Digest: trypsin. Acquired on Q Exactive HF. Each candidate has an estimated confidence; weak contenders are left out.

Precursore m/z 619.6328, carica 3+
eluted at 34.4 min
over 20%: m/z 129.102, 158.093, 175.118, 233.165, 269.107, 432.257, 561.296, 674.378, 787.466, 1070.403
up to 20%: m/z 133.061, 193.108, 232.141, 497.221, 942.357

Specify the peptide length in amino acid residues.
The peptide has 16 residues.

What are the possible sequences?
HMIDSNEDQIIESLGR
Probability: 99%
Competing matches: none in contention

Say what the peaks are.
175.118	y1
232.141	y2
432.257	y4
561.296	y5
674.378	y6
787.466	y7
269.107	b2
497.221	b4
942.357	b8
1070.403	b9
158.093	y1-NH3

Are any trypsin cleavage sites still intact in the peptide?
No missed sites.

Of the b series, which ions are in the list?
b2, b4, b8 and b9.